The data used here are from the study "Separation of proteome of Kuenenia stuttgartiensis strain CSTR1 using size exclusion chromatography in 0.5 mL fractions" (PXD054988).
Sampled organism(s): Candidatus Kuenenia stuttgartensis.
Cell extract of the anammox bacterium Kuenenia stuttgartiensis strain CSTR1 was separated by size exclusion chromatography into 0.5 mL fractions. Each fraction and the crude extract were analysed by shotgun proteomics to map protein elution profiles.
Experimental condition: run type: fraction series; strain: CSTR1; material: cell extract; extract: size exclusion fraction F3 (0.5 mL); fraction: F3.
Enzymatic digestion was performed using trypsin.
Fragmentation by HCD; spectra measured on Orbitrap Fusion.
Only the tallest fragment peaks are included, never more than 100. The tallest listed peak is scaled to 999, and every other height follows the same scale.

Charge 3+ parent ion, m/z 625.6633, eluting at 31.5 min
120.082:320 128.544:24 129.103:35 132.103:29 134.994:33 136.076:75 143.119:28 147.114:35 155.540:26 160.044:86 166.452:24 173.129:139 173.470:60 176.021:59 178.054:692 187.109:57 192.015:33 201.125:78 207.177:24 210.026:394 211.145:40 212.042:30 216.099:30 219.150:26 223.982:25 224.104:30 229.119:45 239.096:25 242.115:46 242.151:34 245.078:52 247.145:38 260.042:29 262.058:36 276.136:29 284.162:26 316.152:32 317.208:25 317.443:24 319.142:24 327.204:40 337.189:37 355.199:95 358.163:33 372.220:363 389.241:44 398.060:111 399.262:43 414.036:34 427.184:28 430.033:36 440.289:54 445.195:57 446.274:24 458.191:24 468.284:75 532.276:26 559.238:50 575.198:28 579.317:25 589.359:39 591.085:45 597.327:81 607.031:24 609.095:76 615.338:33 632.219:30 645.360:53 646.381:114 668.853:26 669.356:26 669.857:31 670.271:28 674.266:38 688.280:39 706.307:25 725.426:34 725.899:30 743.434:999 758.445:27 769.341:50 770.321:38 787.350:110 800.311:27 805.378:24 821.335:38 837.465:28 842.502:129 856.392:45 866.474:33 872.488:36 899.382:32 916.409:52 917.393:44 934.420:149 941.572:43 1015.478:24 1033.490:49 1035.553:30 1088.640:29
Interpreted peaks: 120.08 [immonium F], 129.10 [y1-H2O], 147.11 [y1], 201.13 [a2], 216.10 [internal TN], 219.15 [internal VF-CO], 224.10 [internal PGS-H2O], 229.12 [b2], 242.12 [internal PGS], 245.08 [internal DE], 247.15 [internal VF], 355.20 [internal PGSL], 372.22 [y7^2], 389.24 [y3], 427.18 [b4-NH3], 458.19 [internal NDEV], 468.28 [internal PGSLL], 559.24 [b5], 589.36 [y5], 597.33 [internal PGSLLE], 646.38 [y6], 670.27 [b6-H2O], 688.28 [b6], 725.43 [y7-H2O], 743.43 [y7], 769.34 [b7-H2O], 770.32 [b7-NH3], 787.35 [b7], 842.50 [y8], 916.41 [b8-H2O], 917.39 [b8-NH3], 934.42 [b8], 941.57 [y9], 1015.48 [b9-H2O], 1033.49 [b9], 1088.64 [y10]
Top candidate: LDTNDEVFVVPGSLLEK
Probability correct: 0.99
PTMs: none
Monoisotopic mass: 1873.9673 Da
Precursor error: +0.4 ppm
Share of listed intensity explained: 50%
Cleavages seen: 11 of 16
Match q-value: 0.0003
Precursor neutral mass: 1873.968 Da